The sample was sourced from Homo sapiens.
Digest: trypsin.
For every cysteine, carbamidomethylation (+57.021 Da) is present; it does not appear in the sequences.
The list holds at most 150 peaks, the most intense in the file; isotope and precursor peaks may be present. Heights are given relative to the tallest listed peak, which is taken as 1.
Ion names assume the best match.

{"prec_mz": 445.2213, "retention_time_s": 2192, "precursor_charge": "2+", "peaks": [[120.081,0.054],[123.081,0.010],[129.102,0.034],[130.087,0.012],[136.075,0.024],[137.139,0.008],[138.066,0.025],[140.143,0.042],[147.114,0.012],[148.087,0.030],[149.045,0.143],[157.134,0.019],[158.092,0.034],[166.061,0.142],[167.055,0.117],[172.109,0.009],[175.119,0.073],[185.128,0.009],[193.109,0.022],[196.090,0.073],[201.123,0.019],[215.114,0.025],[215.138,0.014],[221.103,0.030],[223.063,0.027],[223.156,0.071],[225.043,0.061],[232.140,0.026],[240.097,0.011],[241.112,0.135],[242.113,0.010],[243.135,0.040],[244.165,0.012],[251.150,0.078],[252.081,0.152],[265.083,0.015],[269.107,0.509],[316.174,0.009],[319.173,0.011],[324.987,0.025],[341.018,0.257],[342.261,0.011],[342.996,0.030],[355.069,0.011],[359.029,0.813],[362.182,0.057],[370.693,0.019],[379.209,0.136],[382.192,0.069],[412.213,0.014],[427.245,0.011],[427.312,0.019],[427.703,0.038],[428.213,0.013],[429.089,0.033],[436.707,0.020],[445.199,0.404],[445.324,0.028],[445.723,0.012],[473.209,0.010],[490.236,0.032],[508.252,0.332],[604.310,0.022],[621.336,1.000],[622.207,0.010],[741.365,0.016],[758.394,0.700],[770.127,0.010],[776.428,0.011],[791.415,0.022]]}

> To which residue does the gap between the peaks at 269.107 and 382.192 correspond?
The match is leucine or isoleucine (L/I): gap 113.085, residue mass 113.084.

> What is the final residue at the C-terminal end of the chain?
Arginine (R)

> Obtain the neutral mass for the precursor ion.
It comes to 888.428 Da, via (m/z − 1.00728) × 2.

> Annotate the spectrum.
mz,ion
175.119,y1 +R
232.140,y2 +G
379.209,y3 +F
508.252,y4 +E
621.336,y5 +L
758.394,y6 +H
269.107,b2 +MH
382.192,b3 +L
158.092,y1-NH3
215.114,y2-NH3
362.182,y3-NH3
490.236,y4-H2O
604.310,y5-NH3
741.365,y6-NH3
370.693,y6-H2O 2+
241.112,a2
436.707,prec-NH3 2+
215.138,int. LE-CO
223.156,int. HL-CO
243.135,int. LE
251.150,int. HL
120.081,immonium F
242.113,a2 13C

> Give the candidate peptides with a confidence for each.
MHLEFGR
ID confidence: very high

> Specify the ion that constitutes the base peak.
For m/z 621.336, the assignment is y5: the last 5 residues (LEFGR), charge 1+.

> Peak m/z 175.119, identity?
m/z 175.119 represents y1, namely the last residue (R), charge 1+.